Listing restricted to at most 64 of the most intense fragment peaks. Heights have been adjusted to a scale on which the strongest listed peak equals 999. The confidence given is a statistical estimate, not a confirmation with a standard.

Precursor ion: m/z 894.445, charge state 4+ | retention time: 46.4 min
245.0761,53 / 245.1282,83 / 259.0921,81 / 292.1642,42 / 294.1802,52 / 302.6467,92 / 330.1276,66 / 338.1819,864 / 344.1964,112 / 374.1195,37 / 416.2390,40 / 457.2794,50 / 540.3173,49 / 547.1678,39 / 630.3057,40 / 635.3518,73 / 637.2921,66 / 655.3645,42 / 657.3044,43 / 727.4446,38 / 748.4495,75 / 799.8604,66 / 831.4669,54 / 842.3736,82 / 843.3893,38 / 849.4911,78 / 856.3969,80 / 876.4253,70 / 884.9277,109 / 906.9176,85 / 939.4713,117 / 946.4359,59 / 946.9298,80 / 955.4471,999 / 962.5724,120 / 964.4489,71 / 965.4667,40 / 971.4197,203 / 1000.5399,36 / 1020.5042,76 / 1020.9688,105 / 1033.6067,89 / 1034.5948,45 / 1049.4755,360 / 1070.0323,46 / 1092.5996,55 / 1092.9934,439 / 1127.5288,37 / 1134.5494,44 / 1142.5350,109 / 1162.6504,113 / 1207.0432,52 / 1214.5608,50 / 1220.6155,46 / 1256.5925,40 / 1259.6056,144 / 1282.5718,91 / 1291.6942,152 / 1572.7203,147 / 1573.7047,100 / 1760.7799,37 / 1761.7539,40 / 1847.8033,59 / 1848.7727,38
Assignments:
- y2 +YR, 338.1819
- y5 +GFD, 657.3044
- y8 +GGA, 842.3736
- y9 +E, 971.4197
- y12 +PVD, 1282.5718
- y14^2+ +C(cam)R, 799.8604
- y15^2+ +L, 856.3969
- y16^2+ +T, 906.9176
- y17^2+ +P, 955.4471
- y17^3+, 637.2921
- y18^2+ +M, 1020.9688
- y19^2+ +G, 1049.4755
- y20^2+ +S, 1092.9934
- y21^2+ +V, 1142.5350
- y22^2+ +E, 1207.0432
- b2 +KY, 292.1642
- b5 +PFV, 635.3518
- b6 +I, 748.4495
- b7 +T, 849.4911
- b8 +I, 962.5724
- b9 +A, 1033.6067
- b10 +E, 1162.6504
- b11 +E, 1291.6942
- y17-H2O^2+, 946.4359
- y17-NH3^2+, 946.9298
- b7-H2O, 831.4669
- b7-H2O^2+, 416.2390
- int(DE), 245.0761
- int(PF), 245.1282
- int(EE), 259.0921
- int(AEE), 330.1276
- int(PFV), 344.1964
- int(PFVI), 457.2794
Peptide matches: {"KYPFVITIAEEVSGMPTLC(cam)RPVDEGGAGFDYR": "90%"}
Modified residues: carbamidomethylation on C19 | Elemental formula: C160H244N40O49S2 | Monoisotopic mass: 3573.7272 Da | Bond coverage: 20 of 31 | Residues the ladder does not order: K1-Y2, P3-V5, C19-R20, P21-D23, G25-A27, G28-D30, Y31-R32

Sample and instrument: The sample was prepared from Echinococcus multilocularis. Sample conditions: material: metacestode vesicle tissue; method: nanoLC C18, Q Exactive, data-dependent label-free. The proteins were cleaved with trypsin. Fragmentation: HCD.